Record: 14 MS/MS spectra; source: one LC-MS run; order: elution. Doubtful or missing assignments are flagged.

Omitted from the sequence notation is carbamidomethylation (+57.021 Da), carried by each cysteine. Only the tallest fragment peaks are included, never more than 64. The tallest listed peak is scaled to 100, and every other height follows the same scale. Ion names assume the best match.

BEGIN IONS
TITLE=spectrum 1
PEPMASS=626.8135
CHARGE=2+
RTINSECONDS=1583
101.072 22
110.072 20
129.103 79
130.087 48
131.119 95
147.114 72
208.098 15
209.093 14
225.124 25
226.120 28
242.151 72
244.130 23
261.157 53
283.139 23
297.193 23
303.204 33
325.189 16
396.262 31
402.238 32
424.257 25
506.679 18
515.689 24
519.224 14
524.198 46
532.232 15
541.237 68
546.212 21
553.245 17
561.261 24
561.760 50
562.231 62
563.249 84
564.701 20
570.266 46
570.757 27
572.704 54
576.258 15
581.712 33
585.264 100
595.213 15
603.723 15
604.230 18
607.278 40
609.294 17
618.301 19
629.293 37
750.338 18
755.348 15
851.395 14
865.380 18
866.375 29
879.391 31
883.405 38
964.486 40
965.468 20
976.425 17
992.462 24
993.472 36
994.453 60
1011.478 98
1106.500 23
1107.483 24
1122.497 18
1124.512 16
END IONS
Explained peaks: 147.114: y1 +K, 261.157: y2 +N, 755.348: y6, 883.405: y7 +Q, 1011.478: y8 +Q, 570.266: y9(2+) +Q, 242.151: b2 +LQ, 879.391: b7, 992.462: b8 +I, 1106.500: b9 +N, 129.103: y1-18, 130.087: y1-17, 244.130: y2-17, 866.375: y7-17, 993.472: y8-18, 994.453: y8-17, 1122.497: y9-17, 561.261: y9-18(2+), 561.760: y9-17(2+), 225.124: b2-17, 618.301: parent-17(2+), 101.072: imm. Q
Best match: LQQQEETINK, carrying a sodium ion in place of a proton (+21.982 Da) at an undetermined site (90%)

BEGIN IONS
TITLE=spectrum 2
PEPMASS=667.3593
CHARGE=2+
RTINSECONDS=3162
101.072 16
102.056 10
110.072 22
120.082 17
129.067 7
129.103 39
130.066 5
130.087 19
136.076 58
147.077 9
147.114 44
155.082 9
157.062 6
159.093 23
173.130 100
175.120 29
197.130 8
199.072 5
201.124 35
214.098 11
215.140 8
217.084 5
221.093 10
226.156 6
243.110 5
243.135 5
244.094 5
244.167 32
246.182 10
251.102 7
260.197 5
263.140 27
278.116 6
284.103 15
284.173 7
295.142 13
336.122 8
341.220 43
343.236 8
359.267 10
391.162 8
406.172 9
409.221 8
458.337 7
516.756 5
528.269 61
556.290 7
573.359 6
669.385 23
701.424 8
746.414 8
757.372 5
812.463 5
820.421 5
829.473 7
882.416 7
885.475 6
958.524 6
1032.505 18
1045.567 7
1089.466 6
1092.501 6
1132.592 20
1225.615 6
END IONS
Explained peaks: 147.114: y1 +K, 246.182: y2 +V, 359.267: y3 +L, 458.337: y4 +V, 573.359: y5 +D, 701.424: y6 +Q, 958.524: y8 +EQ, 1045.567: y9 +S, 1132.592: y10 +S, 201.124: b2 +SL, 129.103: y1-18, 130.087: y1-17, 812.463: y7-17, 173.130: a2, 101.072: imm. Q, 102.056: imm. E
Best match: SLSSEQQDVLVK via the M+1 peak (99%)
Mods: none

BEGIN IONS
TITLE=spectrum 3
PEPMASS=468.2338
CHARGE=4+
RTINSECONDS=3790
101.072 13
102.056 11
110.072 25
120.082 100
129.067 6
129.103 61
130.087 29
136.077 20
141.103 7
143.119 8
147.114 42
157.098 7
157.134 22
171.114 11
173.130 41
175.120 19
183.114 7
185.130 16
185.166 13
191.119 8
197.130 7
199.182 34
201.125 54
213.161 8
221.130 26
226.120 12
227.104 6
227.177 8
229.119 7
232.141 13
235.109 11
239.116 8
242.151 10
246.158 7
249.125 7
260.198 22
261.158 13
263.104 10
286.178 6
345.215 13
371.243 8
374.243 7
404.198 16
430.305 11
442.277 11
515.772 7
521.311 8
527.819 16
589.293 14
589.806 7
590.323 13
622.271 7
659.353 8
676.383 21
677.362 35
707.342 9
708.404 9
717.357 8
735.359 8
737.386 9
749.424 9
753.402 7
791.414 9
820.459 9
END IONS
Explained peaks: 147.114: y1 +K, 260.198: y2 +L, 430.305: y4 +GL, 249.125: b2 +TF, 129.103: y1-18, 130.087: y1-17, 286.178: y6-17(2+), 235.109: b4-18(2+), 221.130: a2, 242.151: AGL internal, 110.072: imm. H, 120.082: imm. F
Best match: TFTHDSFKDDSSAGLLK via the M+1 peak (75%)

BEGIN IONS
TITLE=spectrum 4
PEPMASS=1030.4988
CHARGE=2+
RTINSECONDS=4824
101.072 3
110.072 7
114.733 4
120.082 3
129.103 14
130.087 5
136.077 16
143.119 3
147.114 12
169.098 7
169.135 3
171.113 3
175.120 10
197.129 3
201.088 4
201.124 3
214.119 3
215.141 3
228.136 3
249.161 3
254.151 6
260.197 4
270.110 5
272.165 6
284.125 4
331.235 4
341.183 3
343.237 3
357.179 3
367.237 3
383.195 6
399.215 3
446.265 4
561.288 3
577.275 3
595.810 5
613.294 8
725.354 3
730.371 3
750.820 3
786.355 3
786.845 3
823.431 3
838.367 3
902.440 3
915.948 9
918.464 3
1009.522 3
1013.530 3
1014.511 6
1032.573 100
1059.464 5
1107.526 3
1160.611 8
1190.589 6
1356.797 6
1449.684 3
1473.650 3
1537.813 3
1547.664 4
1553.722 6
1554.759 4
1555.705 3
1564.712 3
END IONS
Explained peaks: 147.114: y1 +K, 260.197: y2 +I, 331.235: y3 +A, 446.265: y4 +D, 561.288: y5 +D, 823.431: y7 +VY, 1009.522: y9 +SV, 915.948: y17(2+), 129.103: y1-18, 130.087: y1-17, 201.124: a2, 110.072: imm. H, 136.077: imm. Y
Best match: IDPAVDGHMNSVVYDDAIK via the M+1 peak (50%); else IDPAVDGHMN(deam)SVVYDDAIK (35%)
Deamidation and a 13C precursor both add about 1 Da.

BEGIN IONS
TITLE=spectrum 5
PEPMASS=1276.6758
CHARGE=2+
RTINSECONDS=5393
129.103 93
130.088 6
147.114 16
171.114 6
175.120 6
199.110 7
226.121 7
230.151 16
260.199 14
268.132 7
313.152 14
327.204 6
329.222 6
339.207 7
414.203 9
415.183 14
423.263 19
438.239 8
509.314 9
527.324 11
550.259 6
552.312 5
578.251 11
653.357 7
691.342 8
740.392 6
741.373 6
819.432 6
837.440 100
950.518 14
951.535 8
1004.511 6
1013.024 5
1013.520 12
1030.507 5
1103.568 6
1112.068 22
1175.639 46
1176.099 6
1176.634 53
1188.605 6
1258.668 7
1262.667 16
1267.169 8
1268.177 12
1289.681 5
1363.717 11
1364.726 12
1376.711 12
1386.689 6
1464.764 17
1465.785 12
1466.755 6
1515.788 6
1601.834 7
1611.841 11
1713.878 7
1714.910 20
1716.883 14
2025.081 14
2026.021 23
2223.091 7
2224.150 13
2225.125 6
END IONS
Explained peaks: 147.114: y1 +K, 260.199: y2 +L, 423.263: y3 +Y, 552.312: y4 +E, 653.357: y5 +T, 740.392: y6 +S, 837.440: y7 +P, 950.518: y8 +L, 1175.639: y10 +PQ, 1262.667: y11 +S, 1363.717: y12 +T, 1464.764: y13 +T, 1611.841: y14 +F, 1013.024: y18(2+), 1112.068: y20(2+) +PT, 1176.099: y21(2+) +K, 329.222: b3 +VTK, 527.324: b5 +PT, 1289.681: b12, 1376.711: b13 +S, 1601.834: b15 +PQ, 1714.910: b16 +L, 129.103: y1-18, 130.088: y1-17, 819.432: y7-18, 1004.511: y18-17(2+), 1103.568: y20-17(2+), 509.314: b5-18, 1267.169: parent-18(2+), 171.114: PT-28 internal, 199.110: PT internal, 226.121: PQ internal, 230.151: TK internal, 313.152: PTN internal, 327.204: TKP internal, 339.207: PQL internal, 414.203: TPTN internal, 415.183: PSTE internal, 578.251: PSTEY internal, 1013.520: y18(2+) iso1, 1176.634: y10 iso1, 1364.726: y12 iso1
Best match: VTKPTPTNTFTTSPQLPSTEYLK via the M+1 peak (99%)
Mods: none

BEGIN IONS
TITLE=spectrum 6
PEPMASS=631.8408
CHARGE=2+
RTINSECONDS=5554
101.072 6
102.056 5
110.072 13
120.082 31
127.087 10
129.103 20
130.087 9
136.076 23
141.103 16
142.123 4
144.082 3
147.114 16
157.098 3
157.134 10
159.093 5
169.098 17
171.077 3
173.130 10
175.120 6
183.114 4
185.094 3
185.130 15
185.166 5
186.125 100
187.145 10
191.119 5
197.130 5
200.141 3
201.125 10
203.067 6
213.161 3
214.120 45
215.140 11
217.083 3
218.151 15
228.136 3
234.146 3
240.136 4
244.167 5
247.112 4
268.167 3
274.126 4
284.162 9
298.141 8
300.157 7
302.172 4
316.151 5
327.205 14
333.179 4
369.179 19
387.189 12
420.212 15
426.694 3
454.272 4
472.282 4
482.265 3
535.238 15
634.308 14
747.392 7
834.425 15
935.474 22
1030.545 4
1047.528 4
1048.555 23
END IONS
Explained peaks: 147.114: y1 +K, 218.151: y2 +A, 333.179: y3 +D, 420.212: y4 +S, 535.238: y5 +D, 634.308: y6 +V, 747.392: y7 +I, 834.425: y8 +S, 935.474: y9 +T, 1048.555: y10 +L, 214.120: b2 +NV, 327.205: b3 +L, 129.103: y1-18, 130.087: y1-17, 200.141: y2-18, 201.125: y2-17, 316.151: y3-17, 1030.545: y10-18, 186.125: a2, 185.166: VL-28 internal, 187.145: LT-28 internal, 197.130: LT-18 internal, 203.067: DS internal, 213.161: VL internal, 215.140: LT internal, 284.162: LTS-18 internal, 302.172: LTS internal
Best match: NVLTSIVDSDAK via the M+1 peak (99%)
Mods: none

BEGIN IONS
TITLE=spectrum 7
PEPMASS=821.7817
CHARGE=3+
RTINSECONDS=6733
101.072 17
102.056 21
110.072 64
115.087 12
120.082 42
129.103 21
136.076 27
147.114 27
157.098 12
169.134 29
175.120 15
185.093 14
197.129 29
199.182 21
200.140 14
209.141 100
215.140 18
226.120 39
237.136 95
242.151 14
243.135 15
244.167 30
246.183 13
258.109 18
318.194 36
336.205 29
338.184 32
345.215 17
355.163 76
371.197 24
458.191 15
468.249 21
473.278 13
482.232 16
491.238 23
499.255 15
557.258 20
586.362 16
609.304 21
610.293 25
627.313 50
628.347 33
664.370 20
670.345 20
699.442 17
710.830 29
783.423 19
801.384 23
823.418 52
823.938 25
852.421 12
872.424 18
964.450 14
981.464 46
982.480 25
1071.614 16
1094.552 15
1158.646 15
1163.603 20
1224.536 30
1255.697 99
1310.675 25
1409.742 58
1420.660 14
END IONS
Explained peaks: 147.114: y1 +K, 244.167: y2 +P, 345.215: y3 +T, 473.278: y4 +Q, 586.362: y5 +L, 699.442: y6 +L, 1071.614: y10, 1158.646: y11 +S, 1255.697: y12 +P, 628.347: y12(2+), 242.151: b2 +QL, 371.197: b3 +E, 499.255: b4 +Q, 627.313: b5 +Q, 852.421: b7 +PQ, 981.464: b8 +E, 1094.552: b9 +I, 129.103: y1-18, 482.232: b4-17, 609.304: b5-18, 610.293: b5-17, 964.450: b8-17, 101.072: a1, 355.163: PQE internal, 458.191: PSGSE internal, 468.249: PQEI internal, 557.258: PSGSEV internal, 102.056: imm. E
Best match: QLEQQPQEIIPSGSEVLLQTPK via the M+1 peak (99%)
Mods: none

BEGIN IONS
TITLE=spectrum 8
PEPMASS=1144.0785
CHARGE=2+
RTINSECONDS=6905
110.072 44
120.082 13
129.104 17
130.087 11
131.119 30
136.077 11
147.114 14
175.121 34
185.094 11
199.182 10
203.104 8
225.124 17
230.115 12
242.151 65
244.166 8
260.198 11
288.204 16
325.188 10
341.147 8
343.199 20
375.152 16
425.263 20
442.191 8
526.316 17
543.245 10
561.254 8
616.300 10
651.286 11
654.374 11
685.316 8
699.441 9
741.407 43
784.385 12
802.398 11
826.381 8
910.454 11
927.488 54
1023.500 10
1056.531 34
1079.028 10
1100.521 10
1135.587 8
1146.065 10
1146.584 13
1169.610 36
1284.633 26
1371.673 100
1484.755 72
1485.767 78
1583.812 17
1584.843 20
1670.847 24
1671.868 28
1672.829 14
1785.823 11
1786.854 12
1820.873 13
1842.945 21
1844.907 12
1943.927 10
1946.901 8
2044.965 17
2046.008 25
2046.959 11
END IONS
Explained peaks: 175.121: y1 +R, 288.204: y2 +L, 425.263: y3 +H, 526.316: y4 +T, 654.374: y5 +Q, 741.407: y6 +S, 927.488: y7 +W, 1056.531: y8 +E, 1169.610: y9 +L, 1284.633: y10 +D, 1371.673: y11 +S, 1484.755: y12 +I, 1583.812: y13 +V, 1670.847: y14 +S, 1943.927: y17 +TGD, 2044.965: y18 +T, 242.151: b2 +IQ, 343.199: b3 +T, 616.300: b6 +TGD, 802.398: b8 +SV, 910.454: y7-17, 225.124: b2-17, 325.188: b3-18, 685.316: b7-18, 784.385: b8-18, 1100.521: b11-17, 185.094: TT-18 internal, 203.104: TT internal, 230.115: QT internal, 375.152: TTGD internal, 110.072: imm. H, 1485.767: y12 iso1
Best match: IQTTGDSVISDLEWSQTHLR via the M+1 peak (99%)
Mods: none

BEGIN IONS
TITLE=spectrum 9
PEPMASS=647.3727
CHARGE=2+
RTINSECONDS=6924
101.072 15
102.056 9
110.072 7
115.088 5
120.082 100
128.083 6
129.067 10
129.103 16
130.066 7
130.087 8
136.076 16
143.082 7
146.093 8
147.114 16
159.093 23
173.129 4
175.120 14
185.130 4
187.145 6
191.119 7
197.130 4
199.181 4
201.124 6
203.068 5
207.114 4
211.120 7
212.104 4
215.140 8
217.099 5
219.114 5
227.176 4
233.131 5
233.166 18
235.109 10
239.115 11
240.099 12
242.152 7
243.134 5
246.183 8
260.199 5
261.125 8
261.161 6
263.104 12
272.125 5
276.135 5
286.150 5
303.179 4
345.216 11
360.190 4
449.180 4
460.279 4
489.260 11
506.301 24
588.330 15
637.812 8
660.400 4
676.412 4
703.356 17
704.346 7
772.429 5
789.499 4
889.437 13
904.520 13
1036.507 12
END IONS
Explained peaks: 147.114: y1 +K, 246.183: y2 +V, 506.301: y4 +PY, 676.412: y6 +GI, 789.499: y7 +L, 904.520: y8 +D, 261.161: b2 +IF, 129.103: y1-18, 130.087: y1-17, 233.166: a2, 101.072: imm. Q, 120.082: imm. F, 136.076: imm. Y
Best match: IFQDLGIPYVK via the M+1 peak (99%)
Mods: none

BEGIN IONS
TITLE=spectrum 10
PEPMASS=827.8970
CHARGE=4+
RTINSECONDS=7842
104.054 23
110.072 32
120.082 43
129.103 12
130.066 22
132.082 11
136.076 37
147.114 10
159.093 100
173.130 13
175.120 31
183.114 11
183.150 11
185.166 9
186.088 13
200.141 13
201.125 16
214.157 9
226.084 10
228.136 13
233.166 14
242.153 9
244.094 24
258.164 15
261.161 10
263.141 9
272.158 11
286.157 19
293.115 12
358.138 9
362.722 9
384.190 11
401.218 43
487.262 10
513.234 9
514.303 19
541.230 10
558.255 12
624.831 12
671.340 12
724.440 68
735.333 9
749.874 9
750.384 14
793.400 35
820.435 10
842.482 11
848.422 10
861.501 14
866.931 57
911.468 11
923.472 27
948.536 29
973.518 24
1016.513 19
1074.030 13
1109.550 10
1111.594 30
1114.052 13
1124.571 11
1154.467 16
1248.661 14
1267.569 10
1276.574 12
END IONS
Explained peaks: 175.120: y1 +R, 401.218: y3 +PE, 514.303: y4 +L, 724.440: y6 +PI, 362.722: y6(2+), 861.501: y7 +H, 948.536: y8 +S, 1111.594: y9 +Y, 1248.661: y10 +H, 624.831: y10(2+), 749.874: y12(2+) +SY, 793.400: y13(2+) +S, 866.931: y14(2+) +F, 923.472: y15(2+) +L, 1016.513: y16(2+) +W, 1074.030: y17(2+) +D, 1109.550: y18(2+) +A, 201.125: b2 +LS, 558.255: b5 +NEN, 671.340: b6 +L, 286.157: y2-18, 384.190: y3-17, 183.114: b2-18, 541.230: b5-17, 173.130: a2, 186.088: NA internal, 200.141: NL-28 internal, 226.084: NE-18 internal, 228.136: NL internal, 233.166: LF-28 internal, 244.094: NE internal, 261.161: LF internal, 358.138: NEN internal, 104.054: imm. M, 110.072: imm. H, 120.082: imm. F, 136.076: imm. Y, 159.093: imm. W
Best match: LSNENLSSMNADWLFSSYHYSHPILPER via the M+1 peak (95%)
Mods: none

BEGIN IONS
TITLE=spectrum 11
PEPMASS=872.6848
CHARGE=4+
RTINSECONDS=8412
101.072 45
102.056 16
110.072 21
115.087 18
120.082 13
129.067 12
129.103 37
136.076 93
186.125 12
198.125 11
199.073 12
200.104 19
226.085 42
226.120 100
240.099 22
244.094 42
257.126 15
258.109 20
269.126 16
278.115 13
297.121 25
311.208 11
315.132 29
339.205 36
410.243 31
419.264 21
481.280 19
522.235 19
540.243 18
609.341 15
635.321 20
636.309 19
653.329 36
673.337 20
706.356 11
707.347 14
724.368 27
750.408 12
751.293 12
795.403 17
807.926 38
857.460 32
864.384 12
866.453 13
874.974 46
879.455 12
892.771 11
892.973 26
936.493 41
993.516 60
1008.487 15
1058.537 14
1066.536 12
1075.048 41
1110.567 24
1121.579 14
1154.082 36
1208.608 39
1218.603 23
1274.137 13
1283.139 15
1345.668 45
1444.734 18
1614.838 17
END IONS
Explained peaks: 419.264: y4, 750.408: y7 +TTE, 1008.487: y9 +EE, 1121.579: y10 +I, 1208.608: y11 +S, 1345.668: y12 +H, 673.337: y12(2+), 1444.734: y13 +V, 1614.838: y15 +GL, 807.926: y15(2+), 857.460: y16(2+) +V, 892.973: y17(2+) +A, 936.493: y18(2+) +S, 993.516: y19(2+) +N, 1075.048: y20(2+) +Y, 1110.567: y21(2+) +A, 1154.082: y22(2+) +S, 1218.603: y23(2+) +E, 244.094: b2 +EN, 315.132: b3 +A, 540.243: b5 +PQ, 653.329: b6 +I, 724.368: b7 +A, 795.403: b8 +A, 129.103: y1-18, 1066.536: y20-17(2+), 226.085: b2-18, 297.121: b3-18, 522.235: b5-18, 635.321: b6-18, 706.356: b7-18, 102.056: a1, 186.125: GK internal, 198.125: PQ-28 internal, 200.104: AQ internal, 226.120: PQ internal, 240.099: QE-18 internal, 257.126: QQ internal, 258.109: QE internal, 278.115: YN internal, 339.205: PQI internal, 410.243: APQI internal, 481.280: PQIAA internal, 609.341: PQIAAQ internal, 101.072: imm. Q, 110.072: imm. H, 136.076: imm. Y
Best match: ENAPQIAAQQESAYNSAVGLVHSIEETTESGKK via the M+1 peak (95%)
Mods: none

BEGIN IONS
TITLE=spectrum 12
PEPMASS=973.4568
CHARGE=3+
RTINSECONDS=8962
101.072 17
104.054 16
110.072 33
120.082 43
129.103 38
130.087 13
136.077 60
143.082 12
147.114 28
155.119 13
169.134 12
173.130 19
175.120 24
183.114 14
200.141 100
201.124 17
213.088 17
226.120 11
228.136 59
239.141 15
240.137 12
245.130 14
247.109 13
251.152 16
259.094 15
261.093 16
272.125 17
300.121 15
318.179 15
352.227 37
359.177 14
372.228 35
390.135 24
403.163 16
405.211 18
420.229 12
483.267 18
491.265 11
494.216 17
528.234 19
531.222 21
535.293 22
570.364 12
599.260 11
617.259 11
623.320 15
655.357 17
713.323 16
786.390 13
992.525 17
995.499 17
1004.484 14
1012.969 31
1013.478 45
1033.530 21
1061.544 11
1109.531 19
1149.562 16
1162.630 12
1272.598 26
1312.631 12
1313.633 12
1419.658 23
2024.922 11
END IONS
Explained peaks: 147.114: y1 +K, 318.179: y3 +GN, 405.211: y4 +S, 655.357: y6 +HL, 786.390: y7 +M, 1149.562: y10 +YSL, 1312.631: y11 +Y, 2024.922: y18, 1012.969: y18(2+), 228.136: b2 +NI, 359.177: b3 +M, 617.259: b5 +EE, 129.103: y1-18, 130.087: y1-17, 599.260: b5-18, 200.141: a2, 300.121: PDS internal, 390.135: MEE internal, 528.234: PDSLD internal, 104.054: imm. M, 110.072: imm. H, 136.077: imm. Y, 1013.478: y18(2+) iso1, 1313.633: y11 iso1
Best match: NIMEEYLPDSLDANYYSLMHLSGNK via the M+1 peak (90%)
Mods: none

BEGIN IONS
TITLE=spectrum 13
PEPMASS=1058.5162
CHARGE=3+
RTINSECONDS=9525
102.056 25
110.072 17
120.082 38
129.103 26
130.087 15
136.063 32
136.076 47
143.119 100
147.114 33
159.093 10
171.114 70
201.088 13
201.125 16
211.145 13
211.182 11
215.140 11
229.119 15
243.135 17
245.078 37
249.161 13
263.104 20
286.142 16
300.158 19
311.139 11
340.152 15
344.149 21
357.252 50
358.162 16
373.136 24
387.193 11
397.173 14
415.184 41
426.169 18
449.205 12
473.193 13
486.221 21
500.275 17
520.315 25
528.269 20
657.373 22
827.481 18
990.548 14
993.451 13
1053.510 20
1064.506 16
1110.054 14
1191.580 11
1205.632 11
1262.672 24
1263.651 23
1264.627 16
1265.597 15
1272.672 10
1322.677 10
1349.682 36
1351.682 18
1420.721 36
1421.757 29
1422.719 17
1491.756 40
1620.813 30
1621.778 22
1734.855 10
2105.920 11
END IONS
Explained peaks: 147.114: y1 +K, 357.252: y3 +PI, 520.315: y4 +Y, 657.373: y5 +H, 827.481: y7 +GL, 990.548: y8 +Y, 1205.632: y10 +SQ, 1262.672: y11 +G, 1349.682: y12 +S, 1420.721: y13 +A, 1491.756: y14 +A, 1620.813: y15 +E, 1053.510: y20(2+), 1110.054: y21(2+) +I, 1191.580: y22(2+) +Y, 171.114: b2 +GL, 300.158: b3 +E, 415.184: b4 +D, 528.269: b5 +L, 129.103: y1-18, 130.087: y1-17, 397.173: b4-18, 143.119: a2, 500.275: a5, 201.088: EA internal, 201.125: DL-28 internal, 211.145: PI internal, 215.140: LE-28 internal, 229.119: DL internal, 243.135: LE internal, 245.078: ED internal, 263.104: DF internal, 286.142: IGD internal, 311.139: FY internal, 340.152: LED-18 internal, 344.149: DLD internal, 358.162: LED internal, 373.136: GDEA internal, 426.169: DFY internal, 449.205: YIGD internal, 473.193: EDLD internal, 102.056: imm. E, 110.072: imm. H, 120.082: imm. F, 136.076: imm. Y
Best match: GLEDLDFYIGDEALEAASGSQYGLHYPIK via the M+2 peak (99%)
Mods: none

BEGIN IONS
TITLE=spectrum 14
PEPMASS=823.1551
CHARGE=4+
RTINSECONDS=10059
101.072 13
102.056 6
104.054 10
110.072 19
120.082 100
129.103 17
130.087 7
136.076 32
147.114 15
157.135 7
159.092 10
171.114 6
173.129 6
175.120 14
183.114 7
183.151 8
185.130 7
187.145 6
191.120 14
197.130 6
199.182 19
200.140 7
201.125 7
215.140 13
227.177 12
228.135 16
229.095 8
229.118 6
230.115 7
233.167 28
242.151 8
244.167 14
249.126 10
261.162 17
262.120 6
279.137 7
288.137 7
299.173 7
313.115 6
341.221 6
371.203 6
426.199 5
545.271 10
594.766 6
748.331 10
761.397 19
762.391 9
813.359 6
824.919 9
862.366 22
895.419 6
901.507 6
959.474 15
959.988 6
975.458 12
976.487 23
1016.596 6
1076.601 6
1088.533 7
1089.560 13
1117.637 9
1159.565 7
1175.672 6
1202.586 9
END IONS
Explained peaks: 147.114: y1 +K, 371.203: y3 +SH, 748.331: y6 +FDD, 862.366: y7 +N, 975.458: y8 +L, 1088.533: y9 +L, 1202.586: y10 +N, 261.162: b2 +LF, 895.419: b15(2+), 129.103: y1-18, 130.087: y1-17, 233.167: a2, 157.135: IA-28 internal, 185.130: IA internal, 187.145: TI-28 internal, 197.130: TI-18 internal, 199.182: LL-28 internal, 200.140: QV-28 internal, 215.140: TI internal, 227.177: LL internal, 228.135: QV internal, 229.095: NN internal, 262.120: FN internal, 299.173: ALN internal, 341.221: LNL internal, 101.072: imm. Q, 104.054: imm. M, 110.072: imm. H, 120.082: imm. F, 136.076: imm. Y
Best match: LFNNNPQSMDHQVYTIALNLLNFDDSHK via the M+1 peak (85%)
Mods: none

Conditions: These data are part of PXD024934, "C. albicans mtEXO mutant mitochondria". The sample was obtained from Candida albicans. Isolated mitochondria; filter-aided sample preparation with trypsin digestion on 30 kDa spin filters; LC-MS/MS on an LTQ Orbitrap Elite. The sample: material: isolated mitochondria; extract: FASP trypsin digest. Proteins were cut into peptides with trypsin. Instrument = LTQ Orbitrap Elite; fragmentation = HCD.